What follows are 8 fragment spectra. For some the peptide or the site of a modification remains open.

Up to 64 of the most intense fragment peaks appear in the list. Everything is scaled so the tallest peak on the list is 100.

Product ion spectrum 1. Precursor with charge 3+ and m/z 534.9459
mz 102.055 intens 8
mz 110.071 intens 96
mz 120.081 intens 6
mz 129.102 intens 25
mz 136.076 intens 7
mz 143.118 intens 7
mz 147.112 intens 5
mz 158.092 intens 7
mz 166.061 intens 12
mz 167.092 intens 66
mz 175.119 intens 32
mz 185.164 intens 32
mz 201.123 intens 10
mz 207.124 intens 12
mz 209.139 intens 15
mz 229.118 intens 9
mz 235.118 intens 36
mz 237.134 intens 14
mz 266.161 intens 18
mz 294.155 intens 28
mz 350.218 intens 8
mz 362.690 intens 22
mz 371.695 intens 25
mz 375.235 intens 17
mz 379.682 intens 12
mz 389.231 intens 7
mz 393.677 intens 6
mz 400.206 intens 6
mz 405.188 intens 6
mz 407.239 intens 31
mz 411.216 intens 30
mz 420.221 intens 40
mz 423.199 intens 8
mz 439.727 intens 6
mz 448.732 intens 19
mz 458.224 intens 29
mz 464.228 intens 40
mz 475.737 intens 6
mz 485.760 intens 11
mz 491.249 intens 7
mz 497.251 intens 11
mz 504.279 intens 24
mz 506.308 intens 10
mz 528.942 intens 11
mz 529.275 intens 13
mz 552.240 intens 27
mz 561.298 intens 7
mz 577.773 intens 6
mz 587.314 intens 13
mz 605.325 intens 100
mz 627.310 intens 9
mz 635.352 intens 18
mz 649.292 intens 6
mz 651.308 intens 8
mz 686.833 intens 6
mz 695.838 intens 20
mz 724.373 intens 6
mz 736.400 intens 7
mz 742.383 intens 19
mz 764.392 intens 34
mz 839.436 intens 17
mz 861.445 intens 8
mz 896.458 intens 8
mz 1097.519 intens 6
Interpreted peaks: 175.119 (y1), 375.235 (y3), 504.279 (y4), 605.325 (y5), 742.383 (y6), 371.695 (y6^2), 839.436 (y7), 420.221 (y7^2), 1097.519 (y9), 695.838 (y11^2), 464.228 (y11^3), 497.251 (y12^3), 407.239 (b3), 506.308 (b4), 635.352 (b5), 764.392 (b6), 861.445 (b7), 158.092 (y1-NH3), 587.314 (y5-H2O), 724.373 (y6-H2O), 362.690 (y6-H2O^2), 411.216 (y7-H2O^2), 475.737 (y8-H2O^2), 686.833 (y11-H2O^2), 389.231 (b3-H2O), 185.164 (a2), 736.400 (a6), 528.942 (prec-H2O^3), 529.275 (prec-NH3^3), 201.123 (int. TV), 207.124 (int. PH-CO), 229.118 (int. VE), 235.118 (int. PH), 266.161 (int. VH(cam)-CO), 294.155 (int. VH(cam)), 405.188 (int. H(cam)VE-H2O), 423.199 (int. H(cam)VE), 552.240 (int. H(cam)VEE), 102.055 (imm(E)), 110.071 (imm(H))
ID: LVH(cam)VEEPHTETVR
Probability correct: 0.65
Not ruled out: none close
Measured neutral mass: 1601.816 Da

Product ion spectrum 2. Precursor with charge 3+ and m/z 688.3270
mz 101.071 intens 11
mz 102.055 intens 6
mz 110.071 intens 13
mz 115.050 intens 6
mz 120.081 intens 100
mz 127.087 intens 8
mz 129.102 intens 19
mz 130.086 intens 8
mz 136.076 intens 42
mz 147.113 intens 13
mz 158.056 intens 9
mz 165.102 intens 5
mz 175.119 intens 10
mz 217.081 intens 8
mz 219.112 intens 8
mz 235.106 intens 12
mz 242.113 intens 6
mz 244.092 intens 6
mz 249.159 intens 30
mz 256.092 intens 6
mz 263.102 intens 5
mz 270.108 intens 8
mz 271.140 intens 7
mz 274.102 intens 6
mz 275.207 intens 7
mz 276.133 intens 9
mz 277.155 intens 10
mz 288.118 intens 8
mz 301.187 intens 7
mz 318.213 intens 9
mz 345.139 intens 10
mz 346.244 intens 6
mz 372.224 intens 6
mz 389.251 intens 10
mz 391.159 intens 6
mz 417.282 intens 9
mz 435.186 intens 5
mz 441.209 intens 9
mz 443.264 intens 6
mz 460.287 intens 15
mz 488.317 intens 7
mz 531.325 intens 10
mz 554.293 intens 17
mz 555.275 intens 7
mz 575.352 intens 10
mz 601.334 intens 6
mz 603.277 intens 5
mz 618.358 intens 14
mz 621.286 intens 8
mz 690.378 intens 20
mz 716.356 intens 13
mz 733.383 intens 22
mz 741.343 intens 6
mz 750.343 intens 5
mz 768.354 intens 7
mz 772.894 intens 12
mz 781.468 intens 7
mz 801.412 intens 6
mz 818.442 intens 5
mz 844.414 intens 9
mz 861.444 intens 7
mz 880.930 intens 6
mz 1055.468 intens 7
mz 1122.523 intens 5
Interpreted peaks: 147.113 (y1), 318.213 (y2), 389.251 (y3), 460.287 (y4), 531.325 (y5), 618.358 (y6), 733.383 (y7), 861.444 (y8), 277.155 (b2), 621.286 (b6), 768.354 (b7), 1055.468 (b10), 129.102 (y1-H2O), 130.086 (y1-NH3), 301.187 (y2-NH3), 372.224 (y3-NH3), 443.264 (y4-NH3), 601.334 (y6-NH3), 716.356 (y7-NH3), 844.414 (y8-NH3), 603.277 (b6-H2O), 750.343 (b7-H2O), 249.159 (a2), 217.081 (int. SE), 219.112 (int. AF), 235.106 (int. DF-CO), 244.092 (int. QD), 256.092 (int. GSE-H2O), 263.102 (int. DF), 270.108 (int. SEA-H2O), 274.102 (int. GSE), 276.133 (int. FQ), 288.118 (int. SEA), 345.139 (int. GSEA), 391.159 (int. DFQ), 435.186 (int. SEAF), 101.071 (imm(Q)), 102.055 (imm(E)), 120.081 (imm(F)), 136.076 (imm(Y))
ID: LYGSEAFATDFQDSAAAK(carb)K
Probability correct: 0.90
Not ruled out: none close
Share of listed intensity explained: 71% | Measured neutral mass: 2061.959 Da | Stretches of unproven order: L1-Y2, G3-A6, A8-D10

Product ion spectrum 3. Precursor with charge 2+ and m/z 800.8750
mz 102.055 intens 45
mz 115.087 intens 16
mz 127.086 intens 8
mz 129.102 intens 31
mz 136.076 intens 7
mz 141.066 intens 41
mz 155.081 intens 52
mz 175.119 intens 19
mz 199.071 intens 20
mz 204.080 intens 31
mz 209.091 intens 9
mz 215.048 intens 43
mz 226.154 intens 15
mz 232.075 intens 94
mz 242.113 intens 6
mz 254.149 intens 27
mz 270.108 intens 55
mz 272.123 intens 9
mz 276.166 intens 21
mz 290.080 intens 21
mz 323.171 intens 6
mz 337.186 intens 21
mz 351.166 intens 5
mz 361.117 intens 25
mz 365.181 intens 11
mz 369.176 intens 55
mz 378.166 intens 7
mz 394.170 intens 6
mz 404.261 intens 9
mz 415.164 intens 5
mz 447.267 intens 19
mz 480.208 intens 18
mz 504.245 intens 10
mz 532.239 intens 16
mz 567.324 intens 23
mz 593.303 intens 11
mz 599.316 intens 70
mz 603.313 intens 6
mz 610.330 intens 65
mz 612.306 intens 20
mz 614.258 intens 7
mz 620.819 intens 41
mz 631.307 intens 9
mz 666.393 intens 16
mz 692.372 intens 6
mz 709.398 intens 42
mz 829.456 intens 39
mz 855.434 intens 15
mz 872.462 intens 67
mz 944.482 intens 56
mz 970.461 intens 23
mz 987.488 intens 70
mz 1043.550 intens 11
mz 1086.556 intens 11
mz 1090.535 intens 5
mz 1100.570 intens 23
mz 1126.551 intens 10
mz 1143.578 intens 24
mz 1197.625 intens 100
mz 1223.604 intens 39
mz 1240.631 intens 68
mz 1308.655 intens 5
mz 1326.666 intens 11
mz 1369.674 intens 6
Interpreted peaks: 175.119 (y1), 276.166 (y2), 447.267 (y3), 610.330 (y4), 709.398 (y5), 872.462 (y6), 987.488 (y7), 1086.556 (y8), 1143.578 (y9), 1240.631 (y10), 620.819 (y10^2), 1369.674 (y11), 232.075 (b2), 361.117 (b3), 614.258 (b6), 593.303 (y4-NH3), 692.372 (y5-NH3), 855.434 (y6-NH3), 970.461 (y7-NH3), 1126.551 (y9-NH3), 1223.604 (y10-NH3), 612.306 (y10-NH3^2), 204.080 (a2), 127.086 (int. PG-CO), 155.081 (int. PG), 254.149 (int. PGV), 272.123 (int. GVD), 290.080 (int. C(cam)E), 369.176 (int. PGVD), 378.166 (int. VDY), 532.239 (int. PGVDY), 631.307 (int. PGVDYV), 102.055 (imm(E)), 136.076 (imm(Y))
ID: AC(cam)EPGVDYVYK(carb)TR
Probability correct: 0.90
Not ruled out: none close
Share of listed intensity explained: 59% | Measured neutral mass: 1599.735 Da | Stretches of unproven order: A1-C2

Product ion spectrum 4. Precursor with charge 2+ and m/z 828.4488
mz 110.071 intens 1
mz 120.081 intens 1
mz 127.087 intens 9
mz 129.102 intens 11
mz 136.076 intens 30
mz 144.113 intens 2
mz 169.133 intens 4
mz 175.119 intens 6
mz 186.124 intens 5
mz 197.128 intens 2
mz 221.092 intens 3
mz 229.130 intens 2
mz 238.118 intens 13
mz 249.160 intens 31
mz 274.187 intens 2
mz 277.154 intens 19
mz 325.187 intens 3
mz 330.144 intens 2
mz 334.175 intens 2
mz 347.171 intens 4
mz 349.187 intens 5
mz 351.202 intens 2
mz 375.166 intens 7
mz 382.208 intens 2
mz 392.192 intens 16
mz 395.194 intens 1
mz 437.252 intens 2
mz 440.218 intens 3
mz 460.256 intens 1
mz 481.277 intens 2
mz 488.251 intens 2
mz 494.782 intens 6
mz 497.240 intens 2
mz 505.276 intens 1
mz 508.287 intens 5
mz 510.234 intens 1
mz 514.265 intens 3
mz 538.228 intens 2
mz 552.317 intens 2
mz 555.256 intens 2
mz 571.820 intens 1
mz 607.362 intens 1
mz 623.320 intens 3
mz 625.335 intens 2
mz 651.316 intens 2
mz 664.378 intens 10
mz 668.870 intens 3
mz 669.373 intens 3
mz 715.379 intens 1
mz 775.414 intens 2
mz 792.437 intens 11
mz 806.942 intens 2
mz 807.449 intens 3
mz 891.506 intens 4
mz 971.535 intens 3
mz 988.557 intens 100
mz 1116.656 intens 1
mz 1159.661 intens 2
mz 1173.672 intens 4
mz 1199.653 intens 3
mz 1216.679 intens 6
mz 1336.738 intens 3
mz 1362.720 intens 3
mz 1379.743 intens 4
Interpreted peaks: 175.119 (y1), 274.187 (y2), 437.252 (y3), 508.287 (y4), 607.362 (y5), 664.378 (y6), 792.437 (y7), 891.506 (y8), 988.557 (y9), 494.782 (y9^2), 1159.661 (y10), 1216.679 (y11), 1379.743 (y12), 277.154 (b2), 440.218 (b3), 497.240 (b4), 775.414 (y7-NH3), 971.535 (y9-NH3), 571.820 (y10-NH3^2), 1199.653 (y11-NH3), 1362.720 (y12-NH3), 651.316 (b5-NH3), 488.251 (b8-NH3^2), 249.160 (a2), 169.133 (int. PV-CO), 197.128 (int. PV), 221.092 (int. YG), 229.130 (int. GK(carb)), 325.187 (int. PVQ), 334.175 (int. IYG), 382.208 (int. PVQG), 392.192 (int. YGK(carb)), 481.277 (int. PVQGV), 505.276 (int. IYGK(carb)), 552.317 (int. PVQGVA), 136.076 (imm(Y))
ID: YIYGK(carb)PVQGVAYVR
Probability correct: 0.90
Not ruled out: none close
Share of listed intensity explained: 76% | Measured neutral mass: 1654.883 Da | Stretches of unproven order: Y1-I2

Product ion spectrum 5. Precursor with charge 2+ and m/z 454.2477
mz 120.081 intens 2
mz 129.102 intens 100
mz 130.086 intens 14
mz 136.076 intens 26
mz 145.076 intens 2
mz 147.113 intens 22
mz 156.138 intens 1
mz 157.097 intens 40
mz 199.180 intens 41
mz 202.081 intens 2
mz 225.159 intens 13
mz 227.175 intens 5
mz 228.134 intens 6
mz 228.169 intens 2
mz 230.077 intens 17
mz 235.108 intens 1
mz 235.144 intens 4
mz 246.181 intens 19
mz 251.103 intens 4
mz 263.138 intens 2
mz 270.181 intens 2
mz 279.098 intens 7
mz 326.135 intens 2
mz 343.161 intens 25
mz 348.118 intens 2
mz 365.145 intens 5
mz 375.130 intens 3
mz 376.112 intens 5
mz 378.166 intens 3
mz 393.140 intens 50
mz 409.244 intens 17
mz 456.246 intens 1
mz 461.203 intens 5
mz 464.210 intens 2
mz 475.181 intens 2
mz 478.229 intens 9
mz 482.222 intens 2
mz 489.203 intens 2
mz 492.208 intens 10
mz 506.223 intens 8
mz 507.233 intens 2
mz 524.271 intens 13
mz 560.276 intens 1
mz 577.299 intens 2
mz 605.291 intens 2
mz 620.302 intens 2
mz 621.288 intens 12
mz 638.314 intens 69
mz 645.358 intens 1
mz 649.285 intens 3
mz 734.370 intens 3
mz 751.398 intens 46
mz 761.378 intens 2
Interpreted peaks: 147.113 (y1), 246.181 (y2), 409.244 (y3), 524.271 (y4), 638.314 (y5), 751.398 (y6), 157.097 (b1), 270.181 (b2), 761.378 (b6), 130.086 (y1-NH3), 228.169 (y2-H2O), 620.302 (y5-H2O), 621.288 (y5-NH3), 734.370 (y6-NH3), 482.222 (b4-NH3), 129.102 (a1), 202.081 (int. ND-CO), 228.134 (int. IN), 230.077 (int. ND), 235.144 (int. YV-CO), 251.103 (int. DY-CO), 263.138 (int. YV), 279.098 (int. DY), 343.161 (int. IND), 378.166 (int. DYV), 393.140 (int. NDY), 492.208 (int. NDYV), 506.223 (int. INDY), 136.076 (imm(Y))
ID: (carb)-LINDYVK
Probability correct: 0.85
Not ruled out: none close
Share of listed intensity explained: 82% | Measured neutral mass: 906.481 Da | Stretches of unproven order: none

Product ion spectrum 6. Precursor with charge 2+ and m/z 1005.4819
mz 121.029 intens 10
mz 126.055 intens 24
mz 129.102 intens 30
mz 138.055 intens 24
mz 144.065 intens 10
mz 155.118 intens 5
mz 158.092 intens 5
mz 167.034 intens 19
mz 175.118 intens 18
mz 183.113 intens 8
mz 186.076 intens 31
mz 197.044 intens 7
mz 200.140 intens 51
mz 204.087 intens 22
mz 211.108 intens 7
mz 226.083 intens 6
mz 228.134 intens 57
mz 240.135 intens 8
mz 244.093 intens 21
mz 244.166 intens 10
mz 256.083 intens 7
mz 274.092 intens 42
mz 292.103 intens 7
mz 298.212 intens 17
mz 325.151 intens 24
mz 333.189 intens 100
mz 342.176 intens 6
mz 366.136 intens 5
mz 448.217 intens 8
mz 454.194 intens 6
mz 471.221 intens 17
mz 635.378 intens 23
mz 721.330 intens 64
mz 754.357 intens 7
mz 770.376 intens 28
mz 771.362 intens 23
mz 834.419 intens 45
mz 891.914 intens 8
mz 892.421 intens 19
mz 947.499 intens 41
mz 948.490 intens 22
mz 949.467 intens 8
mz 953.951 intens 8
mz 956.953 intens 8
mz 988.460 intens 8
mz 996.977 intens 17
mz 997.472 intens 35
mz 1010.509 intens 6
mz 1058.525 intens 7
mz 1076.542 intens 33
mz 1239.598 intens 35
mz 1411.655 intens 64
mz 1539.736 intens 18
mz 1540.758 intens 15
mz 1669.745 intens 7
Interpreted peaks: 175.118 (y1), 333.189 (y3), 448.217 (y4), 721.330 (y6), 834.419 (y7), 947.499 (y8), 1076.542 (y9), 1239.598 (y10), 1411.655 (y11), 1539.736 (y12), 770.376 (y12^2), 891.914 (y14^2), 228.134 (b2), 342.176 (b3), 471.221 (b4), 771.362 (b6), 158.092 (y1-NH3), 1058.525 (y9-H2O), 211.108 (b2-NH3), 325.151 (b3-NH3), 454.194 (b4-NH3), 200.140 (a2), 996.977 (prec-NH3^2), 226.083 (int. NE-H2O), 244.093 (int. NE), 997.472 (prec-NH3^2 13C)
ID: NLNEKD(cam)YELLC(cam)LDGTR
Probability correct: 0.75
Not ruled out: none close
Measured neutral mass: 2008.949 Da

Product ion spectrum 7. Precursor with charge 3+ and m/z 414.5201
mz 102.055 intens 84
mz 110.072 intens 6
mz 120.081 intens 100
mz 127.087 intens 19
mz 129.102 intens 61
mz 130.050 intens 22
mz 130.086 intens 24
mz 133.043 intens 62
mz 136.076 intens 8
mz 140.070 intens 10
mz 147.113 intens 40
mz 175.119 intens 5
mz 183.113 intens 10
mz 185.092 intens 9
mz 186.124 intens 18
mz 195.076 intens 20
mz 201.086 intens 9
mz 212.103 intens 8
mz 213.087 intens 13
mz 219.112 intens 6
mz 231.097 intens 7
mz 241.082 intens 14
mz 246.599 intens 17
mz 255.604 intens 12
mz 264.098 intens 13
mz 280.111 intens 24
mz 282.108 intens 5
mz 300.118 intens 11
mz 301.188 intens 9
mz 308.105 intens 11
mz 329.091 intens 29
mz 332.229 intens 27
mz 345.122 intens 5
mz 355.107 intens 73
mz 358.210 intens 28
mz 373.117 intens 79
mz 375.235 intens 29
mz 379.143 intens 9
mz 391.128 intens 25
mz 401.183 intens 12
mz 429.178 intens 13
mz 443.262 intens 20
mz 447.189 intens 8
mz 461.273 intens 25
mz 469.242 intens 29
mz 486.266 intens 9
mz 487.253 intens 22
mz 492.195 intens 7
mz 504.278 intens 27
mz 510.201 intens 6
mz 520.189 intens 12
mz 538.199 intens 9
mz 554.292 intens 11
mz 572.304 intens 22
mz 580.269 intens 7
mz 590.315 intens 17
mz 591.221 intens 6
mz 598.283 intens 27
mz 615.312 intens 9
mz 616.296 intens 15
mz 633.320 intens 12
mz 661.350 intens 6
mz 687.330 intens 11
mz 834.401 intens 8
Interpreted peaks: 147.113 (y1), 375.235 (y3), 504.278 (y4), 633.320 (y5), 231.097 (b2), 391.128 (b3), 538.199 (b4), 129.102 (y1-H2O), 130.086 (y1-NH3), 301.188 (y2-NH3), 358.210 (y3-NH3), 486.266 (y4-H2O), 487.253 (y4-NH3), 615.312 (y5-H2O), 616.296 (y5-NH3), 687.330 (y6-NH3), 834.401 (y7-NH3), 213.087 (b2-H2O), 373.117 (b3-H2O), 520.189 (b4-H2O), 591.221 (b5-H2O), 102.055 (a1), 510.201 (a4), 201.086 (int. AE), 219.112 (int. FA), 280.111 (int. C(cam)F-CO), 308.105 (int. C(cam)F), 379.143 (int. C(cam)FA), 120.081 (imm(F)), 133.043 (imm(C(cam)))
ID: ETC(cam)FAEEGK(carb)K
Probability correct: 0.90
Not ruled out: none close
Share of listed intensity explained: 59% | Measured neutral mass: 1240.538 Da | Stretches of unproven order: E1-T2, G8-K9

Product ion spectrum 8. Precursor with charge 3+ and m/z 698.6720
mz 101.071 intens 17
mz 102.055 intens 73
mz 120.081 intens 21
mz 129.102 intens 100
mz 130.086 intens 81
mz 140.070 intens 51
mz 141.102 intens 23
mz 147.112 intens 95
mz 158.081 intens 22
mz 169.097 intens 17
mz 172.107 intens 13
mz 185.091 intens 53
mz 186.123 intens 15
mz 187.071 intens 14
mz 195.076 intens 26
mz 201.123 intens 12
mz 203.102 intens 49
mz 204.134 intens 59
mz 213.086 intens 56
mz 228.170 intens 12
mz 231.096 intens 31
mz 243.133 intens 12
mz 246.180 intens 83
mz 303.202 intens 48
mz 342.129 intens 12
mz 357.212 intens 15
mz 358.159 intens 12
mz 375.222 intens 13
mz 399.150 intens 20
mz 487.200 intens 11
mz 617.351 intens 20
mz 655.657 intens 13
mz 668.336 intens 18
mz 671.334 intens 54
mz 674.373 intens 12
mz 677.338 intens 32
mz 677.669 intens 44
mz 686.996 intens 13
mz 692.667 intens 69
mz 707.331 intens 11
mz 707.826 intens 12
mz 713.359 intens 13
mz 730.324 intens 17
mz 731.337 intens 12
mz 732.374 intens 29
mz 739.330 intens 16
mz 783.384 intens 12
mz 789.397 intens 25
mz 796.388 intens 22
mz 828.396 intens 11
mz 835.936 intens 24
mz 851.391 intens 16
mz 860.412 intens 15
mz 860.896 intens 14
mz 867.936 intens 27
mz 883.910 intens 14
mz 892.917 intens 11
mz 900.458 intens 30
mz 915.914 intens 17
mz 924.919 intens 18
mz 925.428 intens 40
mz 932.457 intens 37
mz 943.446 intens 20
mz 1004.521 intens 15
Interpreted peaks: 147.112 (y1), 246.180 (y2), 375.222 (y3), 617.351 (y5), 789.397 (y6), 1004.521 (y8), 867.936 (y14^2), 932.457 (y15^2), 655.657 (y16^3), 231.096 (b2), 943.446 (b8), 739.330 (b12^2), 924.919 (b15^2), 129.102 (y1-H2O), 130.086 (y1-NH3), 228.170 (y2-H2O), 357.212 (y3-H2O), 900.458 (y7-NH3), 835.936 (y14-CH4SO^2), 213.086 (b2-H2O), 342.129 (b3-H2O), 399.150 (b4-H2O), 668.336 (b6-H2O), 796.388 (b7-H2O), 925.428 (b8-H2O), 730.324 (b12-H2O^2), 851.391 (b14-H2O^2), 915.914 (b15-H2O^2), 102.055 (a1), 203.102 (a2), 677.338 (prec-CH4SO^3), 692.667 (prec-H2O^3), 187.071 (int. EG), 243.133 (int. LE), 358.159 (int. EEV), 101.071 (imm(Q)), 677.669 (prec-CH4SO^3 13C)
ID: ETEGLRQEM(ox)SKD(cam)LEEVK
Probability correct: 0.45
Not ruled out: ETEGLRQEM(ox)SK(cam)DLEEVK, probability 0.25
Localization is not certain.
Measured neutral mass: 2092.994 Da

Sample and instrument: The material is from Homo sapiens. Interaction partners of Annexin A2 (ANXA2) were sought in meningioma brain tumor tissue by immunoprecipitation with an ANXA2-specific antibody followed by LC-MS/MS. This belongs to a larger proteomics study of meningioma grades versus non-tumor controls. The sample was digested using trypsin. Fragmentation: HCD; instrument: Q Exactive.